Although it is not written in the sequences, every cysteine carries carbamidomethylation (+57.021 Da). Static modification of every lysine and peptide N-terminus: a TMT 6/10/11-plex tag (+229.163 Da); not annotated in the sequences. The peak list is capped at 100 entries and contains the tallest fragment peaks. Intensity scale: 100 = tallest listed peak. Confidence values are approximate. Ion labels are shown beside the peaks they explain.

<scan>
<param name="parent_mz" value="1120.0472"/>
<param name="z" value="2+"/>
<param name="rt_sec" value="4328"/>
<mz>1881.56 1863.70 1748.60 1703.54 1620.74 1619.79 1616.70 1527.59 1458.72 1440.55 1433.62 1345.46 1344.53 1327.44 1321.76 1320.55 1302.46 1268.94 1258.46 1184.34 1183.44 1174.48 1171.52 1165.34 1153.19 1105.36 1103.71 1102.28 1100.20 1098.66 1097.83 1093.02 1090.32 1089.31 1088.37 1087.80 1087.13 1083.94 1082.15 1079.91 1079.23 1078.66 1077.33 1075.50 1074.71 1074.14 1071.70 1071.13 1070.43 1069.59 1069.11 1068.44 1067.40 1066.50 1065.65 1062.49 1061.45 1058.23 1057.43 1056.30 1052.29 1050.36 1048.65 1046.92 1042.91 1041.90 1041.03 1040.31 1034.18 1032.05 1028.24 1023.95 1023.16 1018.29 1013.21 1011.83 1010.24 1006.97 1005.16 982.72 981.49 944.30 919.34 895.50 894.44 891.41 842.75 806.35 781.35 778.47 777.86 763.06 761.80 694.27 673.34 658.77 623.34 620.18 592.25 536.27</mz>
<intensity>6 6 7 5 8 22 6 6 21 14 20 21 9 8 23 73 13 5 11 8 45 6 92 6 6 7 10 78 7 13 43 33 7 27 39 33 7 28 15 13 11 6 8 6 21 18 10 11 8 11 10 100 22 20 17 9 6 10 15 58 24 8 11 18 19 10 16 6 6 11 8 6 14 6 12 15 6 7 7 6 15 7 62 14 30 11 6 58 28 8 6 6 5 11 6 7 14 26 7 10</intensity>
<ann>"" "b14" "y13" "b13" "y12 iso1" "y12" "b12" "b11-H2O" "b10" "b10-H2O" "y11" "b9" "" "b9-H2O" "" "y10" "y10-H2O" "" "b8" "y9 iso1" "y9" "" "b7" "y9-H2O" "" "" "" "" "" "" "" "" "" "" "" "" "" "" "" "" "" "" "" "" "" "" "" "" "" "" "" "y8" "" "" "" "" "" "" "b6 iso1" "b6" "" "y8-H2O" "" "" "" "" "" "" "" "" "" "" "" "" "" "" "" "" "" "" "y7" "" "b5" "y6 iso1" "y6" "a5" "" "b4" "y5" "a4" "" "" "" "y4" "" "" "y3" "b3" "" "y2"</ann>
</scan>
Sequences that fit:
* TCEWIHDSSLSASCK (0.99)
Modifications: only the fixed ones
Molecular formula: C89[13C]8H153N23[15N]2O31S2
Monoisotopic mass: 2238.0815 Da
Error: -0.7 ppm
Share of listed intensity explained: 49%
Cleavages seen: 13 of 14
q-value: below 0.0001
From protein: Prosaposin (Psap, Q61207)
Organism: Mus musculus
Residues whose order the peaks leave open: T1-C2

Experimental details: Sample organism: Mus musculus. Hippocampus lysis, trypsin digestion, TMT 10-plex labelling, pooling, C18 cleanup, sequential TiO2/Fe-NTA phosphoenrichment (flow-through for total proteome), high-pH reversed-phase fractionation; DDA on Orbitrap Eclipse with HCD MS2 or SPS MS3. Sample details: strain: C57BL/6J background; material: hippocampus; time: postnatal day 20; extract: total proteome (phospho-enrichment flow-through), high-pH reversed-phase fraction; tmt mix: 5 control and 5 Ndr1/2 double knockout hippocampi; fraction: high-pH fraction 4. Protease used: trypsin. These are CID spectra acquired on Orbitrap Eclipse. The fragment scans are low resolution (about ±0.5 m/z).